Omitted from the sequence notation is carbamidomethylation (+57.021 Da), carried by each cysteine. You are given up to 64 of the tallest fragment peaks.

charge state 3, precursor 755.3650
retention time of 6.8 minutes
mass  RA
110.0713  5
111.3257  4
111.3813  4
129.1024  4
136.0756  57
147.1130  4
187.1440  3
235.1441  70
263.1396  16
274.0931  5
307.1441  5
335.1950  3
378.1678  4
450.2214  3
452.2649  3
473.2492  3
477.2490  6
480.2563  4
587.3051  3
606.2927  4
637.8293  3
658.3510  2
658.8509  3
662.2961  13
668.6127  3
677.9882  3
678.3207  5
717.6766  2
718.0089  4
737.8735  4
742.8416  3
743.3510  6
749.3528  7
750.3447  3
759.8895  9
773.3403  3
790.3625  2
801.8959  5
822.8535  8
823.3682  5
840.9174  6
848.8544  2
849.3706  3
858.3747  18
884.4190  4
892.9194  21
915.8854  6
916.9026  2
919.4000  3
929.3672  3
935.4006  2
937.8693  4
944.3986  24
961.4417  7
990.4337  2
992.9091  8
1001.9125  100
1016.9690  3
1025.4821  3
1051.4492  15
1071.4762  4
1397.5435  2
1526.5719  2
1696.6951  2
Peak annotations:
m/z 147.11: y1 +K
m/z 335.20: y3 +ST
m/z 450.22: y4 +D
m/z 662.30: y6 +PD
m/z 790.36: y7 +Q
m/z 919.40: y8 +E
m/z 990.43: y9 +A
m/z 892.92: y16++
m/z 961.44: y17++ +H
m/z 1025.48: y18++ +Q
m/z 480.26: b4
m/z 473.25: b8++
m/z 587.31: b10++ +VE
m/z 637.83: b11++ +T
m/z 737.87: b13++ +AE
m/z 801.90: b14++ +Q
m/z 129.10: y1-H2O
m/z 773.34: y7-NH3
m/z 884.42: y16-NH3++
m/z 1016.97: y18-NH3++
m/z 187.14: a2
m/z 452.26: a4
m/z 749.35: precursor-H2O+++
m/z 110.07: immonium H
Best candidate: LTQHPRPDVETAEQPDDSTK - firm, 99%
Formula: C94H150N28O37
Calculated monoisotopic mass: 2263.0717 Da
Intensity explained: 21%
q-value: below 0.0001
Order taken from the database: L1-T2, P5-D8, V9-E10, P15-D16, S18-T19
Further peaks fit a co-eluting peptide: YVDGDACEQRPCAHEGLCK/3 at m/z 755.66, with b2 263.14, y2 307.14, b3 378.17, y4 477.25, y5 606.29, y6 743.35, y9 1071.48

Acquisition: Organism: Scophthalmus maximus. Liver homogenised in sucrose buffer, lipid droplets purified by ultracentrifugation and washing, proteins extracted; 4D label-free LC-MS/MS on Q Exactive HF. Enzyme used for proteolysis: trypsin. Note that the data were acquired on Q Exactive HF with HCD fragmentation.